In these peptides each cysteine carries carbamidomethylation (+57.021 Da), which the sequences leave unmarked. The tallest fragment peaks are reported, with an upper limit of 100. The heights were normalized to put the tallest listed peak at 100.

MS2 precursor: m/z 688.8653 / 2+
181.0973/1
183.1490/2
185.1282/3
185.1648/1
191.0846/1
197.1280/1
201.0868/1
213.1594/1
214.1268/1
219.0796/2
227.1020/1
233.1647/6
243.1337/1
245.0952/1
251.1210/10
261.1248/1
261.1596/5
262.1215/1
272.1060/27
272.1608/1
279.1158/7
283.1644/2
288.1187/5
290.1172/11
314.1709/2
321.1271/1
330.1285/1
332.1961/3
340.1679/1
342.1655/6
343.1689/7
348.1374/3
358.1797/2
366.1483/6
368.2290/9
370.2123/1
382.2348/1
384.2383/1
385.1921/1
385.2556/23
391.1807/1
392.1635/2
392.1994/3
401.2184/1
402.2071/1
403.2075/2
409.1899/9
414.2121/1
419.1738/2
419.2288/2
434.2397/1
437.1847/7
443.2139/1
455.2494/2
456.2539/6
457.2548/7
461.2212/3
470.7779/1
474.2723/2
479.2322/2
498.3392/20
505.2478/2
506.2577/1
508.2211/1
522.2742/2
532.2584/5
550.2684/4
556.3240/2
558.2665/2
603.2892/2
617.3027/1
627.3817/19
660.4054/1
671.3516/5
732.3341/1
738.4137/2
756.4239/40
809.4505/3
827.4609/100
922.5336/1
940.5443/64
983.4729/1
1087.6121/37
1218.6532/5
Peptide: ASMFLAEELPIR (0.99)
Monoisotopic mass: 1375.7170 Da
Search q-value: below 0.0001
From protein: Protein-serine/threonine kinase (CTHT_0013820, G0S1J5)
Species: Chaetomium thermophilum
Explained peaks:
185.1282  int LA
191.0846  int SM-28
201.0868  int AE
219.0796  int SM
233.1647  int FL-28
243.1337  int EL
251.1210  int MF-28
261.1596  int FL
262.1215  a3
272.1060  b3-18
279.1158  int MF
290.1172  b3
314.1709  int LAE
330.1285  int AEE
332.1961  int FLA
348.1374  int SMF-18
366.1483  int SMF
368.2290  y3-17
385.2556  y3
392.1994  int MFL
409.1899  a4
419.1738  b4-18
437.1847  b4
443.2139  int LAEE
470.7779  y8^2
479.2322  int SMFL
498.3392  y4
522.2742  a5
532.2584  b5-18
550.2684  b5
603.2892  b6-18
627.3817  y5
732.3341  b7-18
738.4137  y6-18
756.4239  y6
809.4505  y7-18
827.4609  y7
922.5336  y8-18
940.5443  y8
1087.6121  y9
1218.6532  y10

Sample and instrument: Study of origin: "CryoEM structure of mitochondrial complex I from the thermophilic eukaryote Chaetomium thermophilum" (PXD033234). The material is from Thermochaetoides thermophila. The sample: material: purified mitochondrial complex I. Proteolysis: trypsin. How were the spectra acquired? On Orbitrap Fusion Lumos, using HCD.